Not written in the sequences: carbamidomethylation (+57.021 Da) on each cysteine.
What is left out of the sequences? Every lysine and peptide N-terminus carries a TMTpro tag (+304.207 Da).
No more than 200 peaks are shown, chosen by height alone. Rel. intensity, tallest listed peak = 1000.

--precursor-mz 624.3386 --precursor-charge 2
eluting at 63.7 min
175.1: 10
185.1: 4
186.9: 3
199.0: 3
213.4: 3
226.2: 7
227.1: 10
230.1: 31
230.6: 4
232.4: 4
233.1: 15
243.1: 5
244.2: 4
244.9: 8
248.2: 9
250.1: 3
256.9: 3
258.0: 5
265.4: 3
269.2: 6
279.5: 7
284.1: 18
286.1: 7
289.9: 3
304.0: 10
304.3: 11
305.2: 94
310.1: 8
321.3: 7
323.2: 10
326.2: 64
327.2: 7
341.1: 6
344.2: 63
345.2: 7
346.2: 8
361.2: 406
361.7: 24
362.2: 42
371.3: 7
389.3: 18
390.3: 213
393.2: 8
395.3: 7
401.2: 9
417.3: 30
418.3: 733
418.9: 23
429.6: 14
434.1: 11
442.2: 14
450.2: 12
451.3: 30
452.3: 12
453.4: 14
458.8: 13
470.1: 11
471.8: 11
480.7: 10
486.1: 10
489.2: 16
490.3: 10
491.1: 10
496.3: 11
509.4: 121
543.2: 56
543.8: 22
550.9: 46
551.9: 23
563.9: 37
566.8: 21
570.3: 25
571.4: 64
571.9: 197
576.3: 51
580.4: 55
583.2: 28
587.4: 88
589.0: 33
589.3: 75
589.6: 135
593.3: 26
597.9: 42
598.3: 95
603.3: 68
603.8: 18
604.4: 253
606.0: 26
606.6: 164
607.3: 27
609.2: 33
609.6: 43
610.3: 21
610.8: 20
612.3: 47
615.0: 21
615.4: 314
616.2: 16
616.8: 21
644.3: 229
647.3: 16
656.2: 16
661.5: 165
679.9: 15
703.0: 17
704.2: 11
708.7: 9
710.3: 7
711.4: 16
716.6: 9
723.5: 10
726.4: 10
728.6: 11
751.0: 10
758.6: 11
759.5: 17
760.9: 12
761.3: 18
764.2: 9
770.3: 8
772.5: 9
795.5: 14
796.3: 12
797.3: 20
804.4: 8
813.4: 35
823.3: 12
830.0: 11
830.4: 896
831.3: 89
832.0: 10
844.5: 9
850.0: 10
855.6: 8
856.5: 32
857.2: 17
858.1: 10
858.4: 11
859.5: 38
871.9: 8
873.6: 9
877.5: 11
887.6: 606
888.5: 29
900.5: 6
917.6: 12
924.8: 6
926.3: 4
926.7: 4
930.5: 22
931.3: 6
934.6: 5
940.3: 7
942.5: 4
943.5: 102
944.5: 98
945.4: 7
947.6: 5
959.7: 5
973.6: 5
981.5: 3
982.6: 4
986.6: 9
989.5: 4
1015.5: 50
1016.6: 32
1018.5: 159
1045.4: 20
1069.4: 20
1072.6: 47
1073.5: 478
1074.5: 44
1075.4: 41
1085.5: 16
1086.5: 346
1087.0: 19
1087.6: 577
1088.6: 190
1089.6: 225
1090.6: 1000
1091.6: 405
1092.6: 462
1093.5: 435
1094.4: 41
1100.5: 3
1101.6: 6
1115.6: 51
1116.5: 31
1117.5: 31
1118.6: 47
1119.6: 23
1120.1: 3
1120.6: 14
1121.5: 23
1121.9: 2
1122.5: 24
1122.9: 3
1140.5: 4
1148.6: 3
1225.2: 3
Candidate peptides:
1. IWGPEGER, probability 99%
Modified residues: only the fixed ones; Bond coverage: 6 of 7; Stretches of unproven order: P4-E5
Peak annotations: 344.2 [y3-NH3+], 361.2 [y3+], 390.3 [a1+], 418.3 [b1+], 570.3 [y5-NH3+], 576.3 [a2+], 587.4 [y5+], 604.4 [b2+], 615.4 [parent-H2O++], 644.3 [y6+], 661.5 [b3+], 813.4 [y7-NH3+], 830.4 [y7+], 831.3 [y7+ M+1], 859.5 [a5+], 887.6 [b5+], 888.5 [b5+ M+1], 944.5 [b6+], 945.4 [b6+ M+1], 1073.5 [b7+], 1074.5 [b7+ M+1]

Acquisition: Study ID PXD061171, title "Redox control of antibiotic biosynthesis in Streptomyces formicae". The origin of the sample is Streptomyces formicae. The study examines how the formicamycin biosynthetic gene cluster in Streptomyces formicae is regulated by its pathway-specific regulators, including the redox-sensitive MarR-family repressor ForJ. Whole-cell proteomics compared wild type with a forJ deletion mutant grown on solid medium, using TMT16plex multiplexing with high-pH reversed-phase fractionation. Experimental condition: material: whole-cell biomass; medium: SFM agar; time: 5 days growth. Proteins were proteolysed with trypsin. Data were collected with CID fragmentation on Orbitrap Eclipse. Expect fragment mass errors of up to 0.5 m/z.